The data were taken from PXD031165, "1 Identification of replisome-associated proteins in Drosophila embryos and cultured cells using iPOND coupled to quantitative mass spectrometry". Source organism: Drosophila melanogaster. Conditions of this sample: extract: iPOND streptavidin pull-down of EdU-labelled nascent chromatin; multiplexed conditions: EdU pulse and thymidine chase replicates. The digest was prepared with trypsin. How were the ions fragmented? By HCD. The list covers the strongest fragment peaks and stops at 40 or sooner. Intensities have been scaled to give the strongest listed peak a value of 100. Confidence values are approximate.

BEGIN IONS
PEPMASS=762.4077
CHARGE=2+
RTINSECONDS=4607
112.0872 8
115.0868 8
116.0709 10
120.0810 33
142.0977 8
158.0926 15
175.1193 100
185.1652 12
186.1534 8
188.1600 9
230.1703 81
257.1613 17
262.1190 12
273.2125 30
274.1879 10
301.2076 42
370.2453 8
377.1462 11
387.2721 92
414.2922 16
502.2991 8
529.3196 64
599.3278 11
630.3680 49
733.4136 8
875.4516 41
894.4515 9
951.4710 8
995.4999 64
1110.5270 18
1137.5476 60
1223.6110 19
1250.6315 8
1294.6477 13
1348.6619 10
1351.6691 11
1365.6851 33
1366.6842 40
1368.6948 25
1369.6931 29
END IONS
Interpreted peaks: y1 175.12; y2 274.19; y3 387.27; y4 502.30; y7 894.45; y8 995.50; y9 1110.53; y10 1223.61; b1 301.21; b2 414.29; b3 529.32; b4 630.37; b6 875.45; b8 1137.55; b9 1250.63; y1-NH3 158.09; y2-NH3 257.16; y3-NH3 370.25; a1 273.21; int(NF) 262.12; int(NFD) 377.15; imm. R-NH3 112.09; imm. F 120.08; intact tag 230.17
Proposed peptide: (+229.16)-ALDTMNFDLVR [99%]
Formula: C64[13C]4H111N16[15N]O20S | Error: -0.5 ppm | Intensity explained: 77% | Bond coverage: 9 of 10 | Neutral mass: 1522.801 Da